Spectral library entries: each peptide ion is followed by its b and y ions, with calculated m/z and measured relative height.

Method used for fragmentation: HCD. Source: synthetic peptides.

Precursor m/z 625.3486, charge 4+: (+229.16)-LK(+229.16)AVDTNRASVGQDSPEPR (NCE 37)
175.119;170 "y1"
249.637;20 "y4++"
272.172;999 "y2"
343.254;30 "b1"
350.760;40 "b2++"
386.278;50 "b3++"
435.812;60 "b4++"
452.950;40 "b8+++"
493.326;240 "b5++"
498.267;50 "y4"
505.640;10 "b10+++"
538.663;10 "b11+++"
543.850;20 "b6++"
557.670;20 "b12+++"
585.299;310 "y5"
600.356;60 "b13+++"
600.871;30 "b7++"
638.698;490 "b14+++"
667.709;200 "b15+++"
700.060;40 "b16+++"
719.380;30 "y18+++"
743.074;230 "b17+++"
757.371;110 "y14++"
775.425;20 "b18+++"
807.491;10 "b11++"
814.885;10 "y15++"
885.406;50 "y8"
957.544;60 "b14++"
1001.060;60 "b15++"
1142.544;20 "y11"

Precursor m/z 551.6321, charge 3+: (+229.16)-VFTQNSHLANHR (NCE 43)
175.119;999 "y1"
312.178;250 "y2"
329.239;849 "b1"
374.204;200 "y6++"
426.221;150 "y3"
476.307;749 "b2"
497.258;849 "y4"
577.355;500 "b3"
610.342;899 "y5"
705.413;500 "b4"
747.401;350 "y6"
819.456;400 "b5"
834.433;150 "y7"
906.488;250 "b6"

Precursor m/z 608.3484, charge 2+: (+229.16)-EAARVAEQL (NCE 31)
260.160;200 "y2"
329.198;150 "b4++"
359.213;280 "b1"
378.732;110 "b5++"
414.250;90 "b6++"
430.250;100 "b2"
478.772;999 "b7++"
501.287;90 "b3"
542.801;679 "b8++"
657.388;60 "b4"
786.447;100 "y7"
857.484;270 "y8"

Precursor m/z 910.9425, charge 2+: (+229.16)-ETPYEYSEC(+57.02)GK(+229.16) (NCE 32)
359.213;869 "b1"
376.276;150 "y1"
433.297;230 "y2"
460.260;999 "b2"
557.313;20 "b3"
593.328;370 "y3"
681.316;70 "y9++"
720.377;120 "b4"
722.370;150 "y4"
731.840;70 "y10++"
809.402;310 "y5"
849.419;300 "b5"
972.466;310 "y6"
1012.482;100 "b6"
1099.515;50 "b7"
1101.508;110 "y7"
1228.557;70 "b8"
1264.572;50 "y8"
1361.625;350 "y9"
1388.588;20 "b9"
1445.609;20 "b10"
1462.672;100 "y10"

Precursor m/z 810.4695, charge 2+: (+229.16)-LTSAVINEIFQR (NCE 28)
175.119;410 "y1"
303.178;90 "y2"
343.254;999 "b1"
444.302;370 "b2"
450.246;130 "y3"
531.334;200 "b3"
563.330;480 "y4"
602.371;250 "b4"
692.373;60 "y5"
701.440;360 "b5"
806.416;190 "y6"
814.524;240 "b6"
919.500;200 "y7"
928.567;80 "b7"
1018.568;140 "y8"
1057.609;290 "b8"
1089.605;110 "y9"
1170.693;110 "b9"
1176.637;160 "y10"
1277.685;380 "y11"
1317.762;70 "b10"

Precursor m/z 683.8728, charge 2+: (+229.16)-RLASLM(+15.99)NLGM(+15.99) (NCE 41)
166.053;793 "y1"
223.075;793 "y2"
336.159;59 "y3"
385.758;558 "b5++"
386.271;411 "b1"
459.276;999 "b6++"
499.355;88 "b2"
516.297;911 "b7++"
570.393;118 "b3"
572.839;59 "b8++"
601.350;88 "b9++"
657.424;353 "b4"
770.509;588 "b5"
917.544;147 "b6"
1031.587;206 "b7"

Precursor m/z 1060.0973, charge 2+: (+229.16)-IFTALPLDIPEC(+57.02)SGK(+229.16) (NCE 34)
343.254;440 "b1"
376.276;80 "y1"
433.297;100 "y2"
490.323;270 "b2"
520.329;110 "y3"
591.370;350 "b3"
662.407;899 "b4"
672.855;20 "y10++"
680.360;160 "y4"
775.492;999 "b5"
809.402;20 "y5"
872.544;20 "b6"
906.455;759 "y6"
985.628;30 "b7"
1019.539;270 "y7"
1100.655;190 "b8"
1134.566;60 "y8"
1213.739;60 "b9"
1247.650;20 "y9"
1344.703;290 "y10"
1457.787;30 "y11"
1528.824;10 "y12"

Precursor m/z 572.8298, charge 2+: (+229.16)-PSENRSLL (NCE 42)
132.102;260 "y1"
245.186;150 "y2"
327.223;40 "b1"
407.224;839 "b5++"
414.255;619 "b2"
450.740;360 "b6++"
488.319;120 "y4"
507.283;250 "b7++"
543.298;999 "b3"
602.362;819 "y5"
657.341;450 "b4"
731.405;90 "y6"
818.437;250 "y7"

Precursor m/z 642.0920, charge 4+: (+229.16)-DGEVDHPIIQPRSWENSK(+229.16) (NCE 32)
376.276;69 "y1"
441.711;310 "b6++"
531.261;69 "b3"
546.780;69 "b8++"
561.984;276 "y12+++"
577.351;34 "y3"
607.670;69 "y13+++"
616.833;172 "y8++"
630.330;69 "b4"
667.351;34 "b10++"
680.862;138 "y9++"
706.393;34 "y4"
737.404;551 "y10++"
745.357;655 "b5"
793.946;207 "y11++"
842.473;999 "y12++"
882.415;241 "b6"

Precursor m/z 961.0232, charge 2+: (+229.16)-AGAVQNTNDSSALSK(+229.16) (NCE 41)
301.207;320 "b1"
358.229;470 "b2"
376.276;370 "y1"
429.266;999 "b3"
463.308;410 "y2"
528.334;490 "b4"
576.392;220 "y3"
647.429;120 "y4"
656.393;300 "b5"
734.461;100 "y5"
770.436;160 "b6"
821.493;240 "y6"
871.484;30 "b7"
936.520;50 "y7"
985.526;40 "b8"
1050.563;40 "y8"
1100.553;110 "b9"
1151.611;30 "y9"
1187.585;30 "b10"
1265.653;30 "y10"
1274.617;30 "b11"
1393.712;20 "y11"

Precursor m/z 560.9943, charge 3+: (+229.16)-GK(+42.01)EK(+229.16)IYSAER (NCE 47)
175.119;999 "y1"
287.192;100 "b1"
293.674;20 "b3++"
304.162;50 "y2"
375.199;80 "y3"
457.297;190 "b2"
462.231;130 "y4"
472.302;480 "b4++"
528.845;230 "b5++"
548.322;60 "y7++"
586.340;200 "b3"
610.376;130 "b6++"
612.843;20 "y8++"
625.294;150 "y5"
653.892;110 "b7++"
689.411;30 "b8++"
697.896;20 "y9++"
738.378;80 "y6"
753.932;60 "b9++"
1224.679;10 "y8"